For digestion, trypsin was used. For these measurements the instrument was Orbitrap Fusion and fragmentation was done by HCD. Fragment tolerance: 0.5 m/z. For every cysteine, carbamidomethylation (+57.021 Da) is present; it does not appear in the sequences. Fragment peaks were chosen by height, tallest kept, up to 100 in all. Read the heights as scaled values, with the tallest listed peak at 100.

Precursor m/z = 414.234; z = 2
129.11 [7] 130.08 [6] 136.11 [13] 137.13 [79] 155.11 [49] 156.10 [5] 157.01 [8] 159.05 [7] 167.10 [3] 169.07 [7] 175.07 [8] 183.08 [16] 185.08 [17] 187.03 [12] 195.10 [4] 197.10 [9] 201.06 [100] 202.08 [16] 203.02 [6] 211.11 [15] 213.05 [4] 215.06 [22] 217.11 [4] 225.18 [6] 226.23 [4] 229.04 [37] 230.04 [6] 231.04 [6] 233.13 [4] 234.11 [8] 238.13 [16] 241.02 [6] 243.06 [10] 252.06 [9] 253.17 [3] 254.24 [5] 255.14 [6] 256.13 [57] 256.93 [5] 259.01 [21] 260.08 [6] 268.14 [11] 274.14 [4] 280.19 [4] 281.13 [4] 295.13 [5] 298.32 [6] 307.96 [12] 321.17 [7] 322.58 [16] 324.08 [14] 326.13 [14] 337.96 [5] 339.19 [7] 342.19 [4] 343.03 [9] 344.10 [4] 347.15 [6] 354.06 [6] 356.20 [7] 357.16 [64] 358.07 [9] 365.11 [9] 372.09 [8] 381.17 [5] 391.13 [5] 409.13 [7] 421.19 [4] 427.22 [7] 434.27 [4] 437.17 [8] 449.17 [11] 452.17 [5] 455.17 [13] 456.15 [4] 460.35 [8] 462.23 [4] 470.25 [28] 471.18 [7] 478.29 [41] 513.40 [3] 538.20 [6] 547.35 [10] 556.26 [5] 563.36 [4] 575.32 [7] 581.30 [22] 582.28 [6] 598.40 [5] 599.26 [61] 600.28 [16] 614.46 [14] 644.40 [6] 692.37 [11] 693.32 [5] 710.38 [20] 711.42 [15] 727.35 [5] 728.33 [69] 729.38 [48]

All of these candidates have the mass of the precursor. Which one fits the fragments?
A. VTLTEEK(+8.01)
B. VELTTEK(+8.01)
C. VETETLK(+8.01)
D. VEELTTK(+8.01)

Candidate D. The matched b and y ions number 4 for A, 6 for B, 6 for C and 8 for D.

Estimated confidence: 99%
Assignments: 201.06 -> a2, 137.13 -> y1-H2O, 728.33 -> y6, 357.16 -> y3, 599.26 -> y5, 256.13 -> y2, 155.11 -> y1, 229.04 -> b2, 470.25 -> y4, 581.30 -> y5-H2O, 600.28 -> y5+i, 238.13 -> y2-H2O, 211.11 -> b2-H2O, 358.07 -> b3, 339.19 -> y3-H2O